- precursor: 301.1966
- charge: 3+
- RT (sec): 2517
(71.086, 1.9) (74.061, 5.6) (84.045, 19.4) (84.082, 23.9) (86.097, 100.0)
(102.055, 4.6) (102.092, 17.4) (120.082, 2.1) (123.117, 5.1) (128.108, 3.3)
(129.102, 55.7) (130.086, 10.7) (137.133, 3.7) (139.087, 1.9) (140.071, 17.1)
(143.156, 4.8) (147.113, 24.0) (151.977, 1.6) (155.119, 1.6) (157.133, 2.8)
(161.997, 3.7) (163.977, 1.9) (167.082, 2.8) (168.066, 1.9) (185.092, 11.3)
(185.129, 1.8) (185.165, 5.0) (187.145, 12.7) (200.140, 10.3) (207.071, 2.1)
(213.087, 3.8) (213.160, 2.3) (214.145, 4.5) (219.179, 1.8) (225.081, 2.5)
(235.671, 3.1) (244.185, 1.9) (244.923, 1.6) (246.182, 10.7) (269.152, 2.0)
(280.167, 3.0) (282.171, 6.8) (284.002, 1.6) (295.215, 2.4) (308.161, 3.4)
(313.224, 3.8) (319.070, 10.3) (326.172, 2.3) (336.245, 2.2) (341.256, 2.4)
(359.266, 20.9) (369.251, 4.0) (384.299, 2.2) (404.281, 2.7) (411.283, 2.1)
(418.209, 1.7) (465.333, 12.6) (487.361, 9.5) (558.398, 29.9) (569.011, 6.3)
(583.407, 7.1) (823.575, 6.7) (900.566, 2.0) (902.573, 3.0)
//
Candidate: ETIAKLVK
Est. probability: 99%
Modifications: none; Error: +3.9 ppm; Bonds covered: 6 of 7; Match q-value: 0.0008; Taxon: Homo sapiens; Observed mass: 900.568 Da; Order not fixed by the main ion series: E1-T2
Marked peaks: y1 at 147.113; y1 2+ at 74.061; y2 at 246.182; y3 at 359.266; y4 at 487.361; y4 2+ at 244.185; y5 at 558.398; y6 2+ at 336.245; y1-H2O at 129.102; y1-NH3 at 130.086; y3-H2O at 341.256; y4-NH3 2+ at 235.671; b2-H2O at 213.087; b3-H2O at 326.172; a1 at 102.055; internal-IA-CO at 157.133; internal-IA at 185.129; internal-LV-CO at 185.165; internal-AK at 200.140; internal-LV at 213.160; internal-IAK at 313.224; immonium E-H2O at 84.045; immonium K-NH3 at 84.082; immonium L/I at 86.097

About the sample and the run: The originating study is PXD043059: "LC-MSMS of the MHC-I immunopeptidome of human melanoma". Species sampled: Homo sapiens. Recorded for this sample: extract: MHC class I immunoprecipitated peptides. Digestion protocol: none (no protease). The data come from orbitrap.